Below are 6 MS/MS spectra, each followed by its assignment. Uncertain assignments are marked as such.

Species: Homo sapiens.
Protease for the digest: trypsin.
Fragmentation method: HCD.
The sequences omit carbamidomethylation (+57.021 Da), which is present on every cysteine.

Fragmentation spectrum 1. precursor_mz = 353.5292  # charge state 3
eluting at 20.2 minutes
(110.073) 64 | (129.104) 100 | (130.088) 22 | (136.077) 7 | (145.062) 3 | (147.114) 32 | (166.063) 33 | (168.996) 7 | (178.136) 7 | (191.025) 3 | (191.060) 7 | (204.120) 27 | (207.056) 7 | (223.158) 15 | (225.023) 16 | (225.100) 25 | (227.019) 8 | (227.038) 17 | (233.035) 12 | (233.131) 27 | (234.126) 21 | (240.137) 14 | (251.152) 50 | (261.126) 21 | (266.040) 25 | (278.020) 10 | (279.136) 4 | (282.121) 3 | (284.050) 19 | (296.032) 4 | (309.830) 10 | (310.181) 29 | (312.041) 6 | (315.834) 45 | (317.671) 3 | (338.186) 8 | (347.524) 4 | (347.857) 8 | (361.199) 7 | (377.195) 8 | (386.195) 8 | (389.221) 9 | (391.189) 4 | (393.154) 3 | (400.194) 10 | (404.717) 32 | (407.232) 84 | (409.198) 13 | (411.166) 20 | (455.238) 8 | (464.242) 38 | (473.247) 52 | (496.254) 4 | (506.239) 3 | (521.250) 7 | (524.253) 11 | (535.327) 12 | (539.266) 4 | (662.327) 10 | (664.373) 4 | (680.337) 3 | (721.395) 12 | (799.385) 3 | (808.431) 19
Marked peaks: y1 at 147.114; y2 at 310.181; y3 at 407.232; y3(2+) at 204.120; y4 at 535.327; y5 at 664.373; y6 at 721.395; y6(2+) at 361.199; y7 at 808.431; y7(2+) at 404.717; y8(2+) at 473.247; y8(3+) at 315.834; b2 at 251.152; b3 at 338.186; b5 at 524.253; y1-H2O at 129.104; y1-NH3 at 130.088; y3-H2O at 389.221; y8-H2O(2+) at 464.242; b4-H2O at 377.195; b5-H2O at 506.239; b6-H2O(2+) at 317.671; a2 at 223.158; a5 at 496.254; p-H2O(3+) at 347.524; p-NH3(3+) at 347.857; int SG at 145.062; int HS at 225.100; int PY-CO at 233.131; int PY at 261.126; int HSG at 282.121; int HSGE at 411.166; imm(H) at 110.073; imm(Y) at 136.077
Candidates, best first:
#1 IHSGEKPYK (probable, 85%)
Formula: C48H75N13O14 | Calculated monoisotopic mass: 1057.5556 Da | Error: +9.5 ppm | Measured neutral mass: 1057.566 Da | Order taken from the database: none

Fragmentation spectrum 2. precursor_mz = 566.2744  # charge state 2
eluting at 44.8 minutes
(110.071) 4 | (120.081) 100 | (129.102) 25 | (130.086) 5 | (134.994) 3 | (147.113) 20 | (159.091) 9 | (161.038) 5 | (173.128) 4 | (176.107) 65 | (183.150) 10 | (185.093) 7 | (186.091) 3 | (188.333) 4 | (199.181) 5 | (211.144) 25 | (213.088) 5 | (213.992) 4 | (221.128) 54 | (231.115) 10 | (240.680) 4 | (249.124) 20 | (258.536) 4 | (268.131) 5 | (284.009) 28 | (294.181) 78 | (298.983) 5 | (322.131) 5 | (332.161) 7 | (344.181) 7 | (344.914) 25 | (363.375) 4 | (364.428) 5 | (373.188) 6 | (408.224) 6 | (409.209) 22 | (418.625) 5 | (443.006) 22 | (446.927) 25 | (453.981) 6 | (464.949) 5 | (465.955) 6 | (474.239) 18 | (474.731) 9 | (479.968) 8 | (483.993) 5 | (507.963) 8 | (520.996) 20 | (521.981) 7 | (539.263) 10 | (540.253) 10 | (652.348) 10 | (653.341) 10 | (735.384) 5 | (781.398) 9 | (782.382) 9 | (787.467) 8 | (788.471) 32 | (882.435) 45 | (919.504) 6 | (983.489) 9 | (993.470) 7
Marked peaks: y1 at 147.113; y2 at 294.181; y3 at 409.209; y4 at 540.253; y5 at 653.341; y6 at 782.382; b2 at 249.124; y1-H2O at 129.102; y1-NH3 at 130.086; b2-H2O at 231.115; b3-H2O at 332.161; a2 at 221.128; int TEL at 344.181; imm(F) at 120.081
Candidates, best first:
#1 FTTELMN[+0.9840]FK (likely, 65%)
#2 FTTELMNFK via the M+1 peak (unlikely, 35%)
The extra dalton could be deamidation or an isotope peak.
Measured neutral mass: 1130.534 Da

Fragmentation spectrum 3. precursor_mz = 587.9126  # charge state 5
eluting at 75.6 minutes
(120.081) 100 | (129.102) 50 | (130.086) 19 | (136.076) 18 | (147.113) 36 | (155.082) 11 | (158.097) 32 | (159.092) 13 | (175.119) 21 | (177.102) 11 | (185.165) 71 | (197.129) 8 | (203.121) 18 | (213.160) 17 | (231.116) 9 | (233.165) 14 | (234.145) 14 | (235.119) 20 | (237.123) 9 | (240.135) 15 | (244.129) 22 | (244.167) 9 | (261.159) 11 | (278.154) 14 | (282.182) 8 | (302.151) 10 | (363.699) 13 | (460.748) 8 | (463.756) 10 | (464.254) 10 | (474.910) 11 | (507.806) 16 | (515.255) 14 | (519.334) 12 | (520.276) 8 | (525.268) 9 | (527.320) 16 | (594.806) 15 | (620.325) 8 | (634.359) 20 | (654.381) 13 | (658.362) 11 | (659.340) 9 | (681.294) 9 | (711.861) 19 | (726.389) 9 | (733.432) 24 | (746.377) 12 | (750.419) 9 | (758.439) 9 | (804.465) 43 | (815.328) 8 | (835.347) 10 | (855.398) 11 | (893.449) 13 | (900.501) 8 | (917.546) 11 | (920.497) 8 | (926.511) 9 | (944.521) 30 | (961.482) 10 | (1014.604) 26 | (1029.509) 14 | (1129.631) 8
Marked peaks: y1 at 147.113; y2 at 278.154; y4 at 519.334; y5 at 634.359; y6 at 733.432; y7 at 804.465; y8 at 917.546; y9 at 1014.604; y9(2+) at 507.806; y10 at 1129.631; y13(2+) at 750.419; b2 at 213.160; b6 at 746.377; b7 at 893.449; b16(2+) at 961.482; y1-H2O at 129.102; y1-NH3 at 130.086; b9-H2O at 1029.509; b9-H2O(2+) at 515.255; a2 at 185.165; int PG at 155.082; int FL-CO at 233.165; int KD at 244.129; int FL at 261.159; int PLA at 282.182; int FPG at 302.151; imm(F) at 120.081
Candidates, best first:
#1 VLM[+15.9949]EKEFPGFLENQKDPLAVDKIMK (confident, 99%)
Formula: C133H215N31O39S2 | Calculated monoisotopic mass: 2934.5235 Da | Error: +1.1 ppm | Measured neutral mass: 2934.527 Da | Order taken from the database: V1-L2, M3-E6, P8-E12, N13-K15, K22-I23

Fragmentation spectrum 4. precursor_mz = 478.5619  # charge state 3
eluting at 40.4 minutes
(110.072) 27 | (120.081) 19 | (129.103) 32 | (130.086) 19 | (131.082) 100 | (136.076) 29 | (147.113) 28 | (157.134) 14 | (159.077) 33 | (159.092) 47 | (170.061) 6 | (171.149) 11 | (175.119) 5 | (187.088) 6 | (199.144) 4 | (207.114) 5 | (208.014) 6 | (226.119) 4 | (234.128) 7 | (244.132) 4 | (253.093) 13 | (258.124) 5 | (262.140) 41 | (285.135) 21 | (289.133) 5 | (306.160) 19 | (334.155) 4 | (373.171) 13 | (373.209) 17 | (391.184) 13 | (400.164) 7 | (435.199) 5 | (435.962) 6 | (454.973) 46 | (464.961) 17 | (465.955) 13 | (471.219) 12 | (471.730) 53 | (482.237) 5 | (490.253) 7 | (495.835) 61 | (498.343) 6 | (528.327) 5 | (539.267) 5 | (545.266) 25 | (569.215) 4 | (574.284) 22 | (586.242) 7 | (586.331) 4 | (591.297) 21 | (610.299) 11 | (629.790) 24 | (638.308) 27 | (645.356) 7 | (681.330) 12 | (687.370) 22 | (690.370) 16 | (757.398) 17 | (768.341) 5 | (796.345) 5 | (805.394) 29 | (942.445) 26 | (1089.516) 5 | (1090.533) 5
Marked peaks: y1 at 147.113; y2 at 262.140; y3 at 391.184; y4 at 490.253; y5 at 591.297; y6 at 690.370; y7 at 805.394; y8 at 942.445; y8(2+) at 471.730; y9 at 1089.516; y9(2+) at 545.266; y10(2+) at 638.308; b2 at 159.077; y1-H2O at 129.103; y1-NH3 at 130.086; y2-H2O at 244.132; y3-H2O at 373.171; y3-H2O(2+) at 187.088; y10-NH3(2+) at 629.790; a2 at 131.082; int HD at 253.093; int AW at 258.124; int FH at 285.135; int WF-CO at 306.160; int WF at 334.155; int FHD at 400.164; int WFHD at 586.242; imm(H) at 110.072; imm(F) at 120.081; imm(W) at 159.092
Candidates, best first:
#1 SAWFHDVTVEN[+0.9840]K (confident, 99%)
Formula: C65H92N16O21 | Calculated monoisotopic mass: 1432.6623 Da | Error: +1.1 ppm | Measured neutral mass: 1432.664 Da | Order taken from the database: S1-A2

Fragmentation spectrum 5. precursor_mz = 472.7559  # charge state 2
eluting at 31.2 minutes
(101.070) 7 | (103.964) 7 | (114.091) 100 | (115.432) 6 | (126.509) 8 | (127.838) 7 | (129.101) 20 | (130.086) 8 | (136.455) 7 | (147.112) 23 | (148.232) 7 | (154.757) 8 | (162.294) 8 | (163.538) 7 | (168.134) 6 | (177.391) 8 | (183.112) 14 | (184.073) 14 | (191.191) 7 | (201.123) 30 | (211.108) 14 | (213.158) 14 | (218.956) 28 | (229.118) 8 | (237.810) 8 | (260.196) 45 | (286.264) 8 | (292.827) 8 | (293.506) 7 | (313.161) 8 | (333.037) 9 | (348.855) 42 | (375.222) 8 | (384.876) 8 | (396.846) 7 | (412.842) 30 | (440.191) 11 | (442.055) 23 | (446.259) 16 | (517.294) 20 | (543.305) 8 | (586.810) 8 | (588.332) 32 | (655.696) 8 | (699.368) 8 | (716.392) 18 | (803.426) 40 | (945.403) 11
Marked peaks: y1 at 147.112; y2 at 260.196; y3 at 375.222; y4 at 446.259; y5 at 517.294; y6 at 588.332; y7 at 716.392; y8 at 803.426; b2 at 229.118; y1-H2O at 129.101; y1-NH3 at 130.086; y7-NH3 at 699.368; b2-H2O at 211.108; a1 at 114.091; a2 at 201.123; imm(Q) at 101.070
Candidates, best first:
#1 [+42.0106]-VSQAAADLK (confident, 99%)
Formula: C40H69N11O15 | Calculated monoisotopic mass: 943.4975 Da | Error: -0.2 ppm | Measured neutral mass: 943.497 Da | Order taken from the database: none

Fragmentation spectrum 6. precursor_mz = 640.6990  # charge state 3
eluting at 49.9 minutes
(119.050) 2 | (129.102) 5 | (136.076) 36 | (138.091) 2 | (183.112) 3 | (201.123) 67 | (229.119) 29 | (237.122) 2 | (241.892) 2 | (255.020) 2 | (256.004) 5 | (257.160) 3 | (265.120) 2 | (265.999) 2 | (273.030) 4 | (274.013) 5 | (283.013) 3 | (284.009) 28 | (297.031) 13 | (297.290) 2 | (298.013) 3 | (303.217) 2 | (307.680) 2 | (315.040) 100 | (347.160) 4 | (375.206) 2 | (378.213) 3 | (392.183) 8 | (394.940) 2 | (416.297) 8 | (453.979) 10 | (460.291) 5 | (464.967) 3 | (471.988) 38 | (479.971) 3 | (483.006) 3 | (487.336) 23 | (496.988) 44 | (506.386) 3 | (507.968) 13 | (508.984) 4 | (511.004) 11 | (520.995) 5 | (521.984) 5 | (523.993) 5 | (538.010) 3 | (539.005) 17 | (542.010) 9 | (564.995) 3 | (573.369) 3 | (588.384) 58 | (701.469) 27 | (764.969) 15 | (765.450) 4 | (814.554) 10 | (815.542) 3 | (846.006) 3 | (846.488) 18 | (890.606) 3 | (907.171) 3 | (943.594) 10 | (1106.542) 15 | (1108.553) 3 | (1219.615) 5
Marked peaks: y2 at 303.217; y3 at 416.297; y4 at 487.336; y5 at 588.384; y6 at 701.469; y7 at 814.554; y8 at 943.594; y13(2+) at 764.969; y14(2+) at 846.488; b2 at 229.119; b3 at 392.183; b9 at 1106.542; b10 at 1219.615; y1-H2O at 129.102; a2 at 201.123; int YT-CO at 237.122; int YT at 265.120; imm(Y) at 136.076
Candidates, best first:
#1 DLYTQQ[+0.9840]KVEILTALRK (possible, 50%)
#2 DLYTQ[+0.9840]QKVEILTALRK (possible, 50%)
These differ only in where the modification sits.
Measured neutral mass: 1919.075 Da